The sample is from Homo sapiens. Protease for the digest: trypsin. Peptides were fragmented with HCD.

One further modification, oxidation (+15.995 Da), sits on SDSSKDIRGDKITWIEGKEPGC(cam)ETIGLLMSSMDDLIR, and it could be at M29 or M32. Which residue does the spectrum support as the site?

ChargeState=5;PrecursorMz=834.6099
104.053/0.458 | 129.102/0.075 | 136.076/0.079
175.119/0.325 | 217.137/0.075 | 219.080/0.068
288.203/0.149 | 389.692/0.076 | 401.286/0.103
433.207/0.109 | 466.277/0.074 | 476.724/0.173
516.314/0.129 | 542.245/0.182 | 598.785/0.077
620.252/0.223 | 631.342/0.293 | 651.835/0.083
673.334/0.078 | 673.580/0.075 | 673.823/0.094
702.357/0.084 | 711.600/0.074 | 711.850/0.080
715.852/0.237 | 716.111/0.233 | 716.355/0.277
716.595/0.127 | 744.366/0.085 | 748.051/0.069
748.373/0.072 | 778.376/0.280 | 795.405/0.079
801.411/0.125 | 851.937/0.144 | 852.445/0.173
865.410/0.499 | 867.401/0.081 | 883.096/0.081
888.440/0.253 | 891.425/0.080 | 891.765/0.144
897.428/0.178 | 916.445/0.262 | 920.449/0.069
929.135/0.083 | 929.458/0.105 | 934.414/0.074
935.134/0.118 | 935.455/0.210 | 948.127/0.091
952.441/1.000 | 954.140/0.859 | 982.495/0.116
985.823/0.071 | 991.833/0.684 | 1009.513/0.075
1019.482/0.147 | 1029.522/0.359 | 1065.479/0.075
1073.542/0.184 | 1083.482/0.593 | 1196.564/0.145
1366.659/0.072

With the modification on M32 there is a fit to y6 at 778.376, y7 at 865.410 and y8 at 952.441; with it on M29 there is not. Localized to M32: SDSSKDIRGDKITWIEGKEPGC(cam)ETIGLLMSSM(ox)DDLIR.

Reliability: 99%
Annotation:
952.441 → y8
954.140 → b26+++
991.833 → b27+++
1083.482 → y9
865.410 → y7
104.053 → immonium M
1029.522 → b28+++
175.119 → y1
631.342 → y5
778.376 → y6
888.440 → y8-CH4SO
620.252 → b6
1073.542 → b19++
542.245 → y9++
897.428 → b24+++
476.724 → y8++
852.445 → b15++ iso1
288.203 → y2
1019.482 → y9-CH4SO
1196.564 → y10
851.937 → b15++
516.314 → y4
801.411 → y7-CH4SO
935.134 → b25+++
433.207 → y7++
401.286 → y3
702.357 → b13++
651.835 → b12++
795.405 → b14++
598.785 → y10++
389.692 → y6++
1065.479 → y9-H2O
748.373 → b20+++
1366.659 → y12
219.080 → int. MS